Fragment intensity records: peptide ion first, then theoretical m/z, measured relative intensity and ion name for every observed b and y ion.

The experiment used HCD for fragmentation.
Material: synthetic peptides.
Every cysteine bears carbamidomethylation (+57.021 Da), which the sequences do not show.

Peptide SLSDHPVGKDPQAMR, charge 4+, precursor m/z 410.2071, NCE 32
175.119 (23)[y1] 201.123 (19)[b2] 301.658 (43)[y5^2]
306.159 (9)[y2] 366.862 (3)[y10^3] 377.197 (31)[y3]
412.549 (15)[y11^3] 451.729 (11)[y8^2] 479.902 (18)[y13^3]
501.263 (15)[y9^2] 505.255 (20)[y4] 549.790 (58)[y10^2]
602.308 (100)[y5] 717.335 (20)[y6] 845.430 (3)[y7]
902.451 (29)[y8] 1001.520 (8)[y9]

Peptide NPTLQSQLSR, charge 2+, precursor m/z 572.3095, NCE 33
175.119 (10)[y1] 212.103 (35)[b2] 262.151 (19)[y2]
295.666 (1)[y5^2] 313.151 (12)[b3] 359.696 (3)[y6^2]
375.235 (16)[y3] 416.238 (3)[y7^2] 426.235 (4)[b4]
466.762 (1)[y8^2] 503.294 (15)[y4] 515.288 (47)[y9^2]
554.293 (3)[b5] 590.326 (80)[y5] 641.325 (1)[b6]
718.384 (100)[y6] 769.384 (1)[b7] 831.468 (78)[y7]
882.468 (1)[b8] 932.516 (41)[y8] 1029.569 (4)[y9]

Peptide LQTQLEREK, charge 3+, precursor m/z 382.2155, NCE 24
147.113 (4)[y1] 242.150 (15)[b2] 276.155 (1)[y2]
337.695 (3)[y5^2] 343.198 (3)[b3] 401.725 (6)[y6^2]
432.257 (6)[y3] 452.248 (100)[y7^2] 471.256 (1)[b4]
516.278 (47)[y8^2] 561.299 (13)[y4] 674.383 (29)[y5]
802.442 (6)[y6] 903.489 (2)[y7]